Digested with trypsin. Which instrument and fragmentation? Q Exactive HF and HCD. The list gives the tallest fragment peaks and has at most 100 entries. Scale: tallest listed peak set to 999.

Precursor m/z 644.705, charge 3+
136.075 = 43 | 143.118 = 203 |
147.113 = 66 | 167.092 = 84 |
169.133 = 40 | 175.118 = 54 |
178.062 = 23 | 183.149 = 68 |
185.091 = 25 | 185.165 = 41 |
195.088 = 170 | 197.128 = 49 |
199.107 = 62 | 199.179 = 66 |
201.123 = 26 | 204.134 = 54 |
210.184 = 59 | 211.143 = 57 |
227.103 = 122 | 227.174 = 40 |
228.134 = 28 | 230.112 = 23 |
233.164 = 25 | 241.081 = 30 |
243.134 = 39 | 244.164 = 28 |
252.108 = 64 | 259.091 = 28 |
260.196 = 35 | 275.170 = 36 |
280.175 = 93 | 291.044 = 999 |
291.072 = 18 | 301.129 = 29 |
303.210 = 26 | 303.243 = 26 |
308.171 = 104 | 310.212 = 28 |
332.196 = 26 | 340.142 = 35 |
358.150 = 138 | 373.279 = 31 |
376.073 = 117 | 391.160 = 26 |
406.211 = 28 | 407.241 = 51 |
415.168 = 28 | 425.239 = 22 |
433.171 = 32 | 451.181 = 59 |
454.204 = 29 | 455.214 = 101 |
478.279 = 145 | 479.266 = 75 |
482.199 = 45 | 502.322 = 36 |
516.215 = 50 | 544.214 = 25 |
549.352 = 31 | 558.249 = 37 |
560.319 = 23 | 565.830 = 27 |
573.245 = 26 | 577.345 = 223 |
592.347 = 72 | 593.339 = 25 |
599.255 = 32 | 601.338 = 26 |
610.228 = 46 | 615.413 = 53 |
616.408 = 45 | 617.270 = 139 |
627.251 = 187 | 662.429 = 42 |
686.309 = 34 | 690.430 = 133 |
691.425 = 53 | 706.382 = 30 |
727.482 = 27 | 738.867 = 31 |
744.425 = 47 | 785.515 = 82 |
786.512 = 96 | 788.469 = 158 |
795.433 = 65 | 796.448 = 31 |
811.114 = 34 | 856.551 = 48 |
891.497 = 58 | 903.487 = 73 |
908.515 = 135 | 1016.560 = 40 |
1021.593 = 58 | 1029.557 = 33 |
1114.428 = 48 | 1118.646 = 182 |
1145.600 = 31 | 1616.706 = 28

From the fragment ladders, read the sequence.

Since the precursor at m/z 644.705 has charge 3+, its neutral mass is 1931.093 Da.

y ladder, starting at 19.018 for water plus a proton, read from the C-terminus:
y1 147.113: +128.095 = K
y2 204.134: +57.021 = G
y3 332.196: +128.062 = Q
y4 479.266: +147.070 = F
y5 592.347: +113.081 = L/I
y6 691.425: +99.078 = V
y7 788.469: +97.044 = P
y8 903.487: +115.018 = D
y9 1016.560: +113.073 = L/I
y10 1145.600: +129.040 = E
Gap between the last y ion and the whole peptide (MH+): 786.50 = a gap (residues unknown)

b fragments, read from the N-terminus, starting with one proton (1.007):
b1 195.088: +194.081 = H with the terminal +57.02
b2 308.171: +113.083 = L/I
b3 407.241: +99.070 = V
b4 478.279: +71.038 = A
b5 577.345: +99.066 = V
b6 690.430: +113.085 = L/I

Given the precursor mass, the b ion at 690.430 and the y ion at 1145.600 break bonds that are 97.08 apart: P

Match = [Carbamidomethyl]-HIVAVLPEIDPVLFQGK, mass (calc.) = 1931.088 Da. The steps do not tell L from I, so the letters chosen there are not shown by the ladders.

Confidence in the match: 0.90
Annotation: y1+ 147.113, a1+ 167.092, b1+ 195.088, y2+ 204.134, a2+ 280.175, b2+ 308.171, VLP internal 310.212, y3+ 332.196, b3+ 407.241, IDPV internal 425.239, PEID internal 455.214, b4+ 478.279, y4+ 479.266, a5+ 549.352, b5+ 577.345, y5+ 592.347, b6+ 690.430, y6+ 691.425, y7+ 788.469, y8+ 903.487, y9+ 1016.560, y10+ 1145.600